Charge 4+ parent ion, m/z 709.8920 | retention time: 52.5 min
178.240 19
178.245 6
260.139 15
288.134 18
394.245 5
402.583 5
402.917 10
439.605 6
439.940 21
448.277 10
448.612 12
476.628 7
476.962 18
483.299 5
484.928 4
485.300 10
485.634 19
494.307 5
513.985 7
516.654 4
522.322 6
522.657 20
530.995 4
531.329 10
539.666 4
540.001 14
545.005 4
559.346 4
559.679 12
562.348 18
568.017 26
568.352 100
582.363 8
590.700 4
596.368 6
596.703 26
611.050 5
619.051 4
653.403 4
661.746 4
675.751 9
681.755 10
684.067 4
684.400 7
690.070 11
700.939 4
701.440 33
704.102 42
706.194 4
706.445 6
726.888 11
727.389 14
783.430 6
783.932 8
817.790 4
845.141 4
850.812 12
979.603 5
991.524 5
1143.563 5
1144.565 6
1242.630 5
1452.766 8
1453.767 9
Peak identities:
ion	m/z
y10	1143.563
y11	1242.630
y13	1452.766
y13²⁺	726.888
y13³⁺	484.928
y14²⁺	783.430
b2	288.134
a2	260.139
y13²⁺ iso1	727.389
y14²⁺ iso1	783.932
y10 iso1	1144.565
y13 iso1	1453.767
Putative peptide: TWVTLKAEQTILPLVDEALQHTTTK (about even, 60%)
Measured neutral mass: 2835.539 Da

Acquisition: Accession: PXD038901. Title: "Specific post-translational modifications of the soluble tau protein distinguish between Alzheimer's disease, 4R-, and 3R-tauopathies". In terms of species, the sample is from Homo sapiens. The study asks whether post-translational modifications of soluble and aggregated tau distinguish Alzheimer's disease, 4R-tauopathies and 3R-tauopathies. Post mortem cortex from Alzheimer's disease, corticobasal degeneration, Pick's disease, frontotemporal lobar degeneration and non-demented control donors was split into sarkosyl-soluble and sarkosyl-insoluble fractions. These were analysed by untargeted and targeted LC-MS/MS. The enzyme used for digestion was trypsin. Setup: Orbitrap Fusion Lumos, HCD.